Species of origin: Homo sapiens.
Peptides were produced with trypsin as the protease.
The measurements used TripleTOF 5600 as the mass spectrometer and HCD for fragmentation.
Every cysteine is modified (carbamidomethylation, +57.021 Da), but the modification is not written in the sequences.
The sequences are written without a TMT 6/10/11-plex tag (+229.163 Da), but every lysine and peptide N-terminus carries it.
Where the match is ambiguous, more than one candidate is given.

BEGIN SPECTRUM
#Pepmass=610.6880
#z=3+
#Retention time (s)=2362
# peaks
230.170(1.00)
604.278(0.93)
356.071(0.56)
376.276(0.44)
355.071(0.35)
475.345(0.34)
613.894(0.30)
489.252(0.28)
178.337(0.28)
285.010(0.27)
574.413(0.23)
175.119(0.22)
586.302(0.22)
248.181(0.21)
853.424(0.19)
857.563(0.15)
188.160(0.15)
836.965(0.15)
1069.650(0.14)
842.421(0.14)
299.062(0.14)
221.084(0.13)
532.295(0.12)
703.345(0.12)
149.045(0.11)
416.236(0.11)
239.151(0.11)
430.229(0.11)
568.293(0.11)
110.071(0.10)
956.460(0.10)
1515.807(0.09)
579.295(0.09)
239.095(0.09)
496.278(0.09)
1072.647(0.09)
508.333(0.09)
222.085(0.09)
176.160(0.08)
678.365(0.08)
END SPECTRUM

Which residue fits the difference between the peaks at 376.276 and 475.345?
Observed difference: 99.069. Matching residue: valine (V). Residue mass: 99.068.

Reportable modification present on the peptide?
No, none.

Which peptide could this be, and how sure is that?
SGDDVRNPSVVVK (0.99)

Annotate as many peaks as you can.
230.170: cleaved tag | 376.276: y1 | 430.229: b6²⁺ | 475.345: y2 | 489.252: b3 | 574.413: y3 | 579.295: b9²⁺ | 604.278: b4 | 613.894: y9²⁺ | 678.365: b11²⁺ | 703.345: b5 | 842.421: b6-NH3 | 857.563: y6 | 956.460: b7-NH3

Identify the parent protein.
Collagen alpha-3(VI) chain (COL6A3, P12111), residues 1144 to 1156.

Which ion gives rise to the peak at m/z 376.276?
m/z 376.276 = y1; the last residue (K), charge 1+.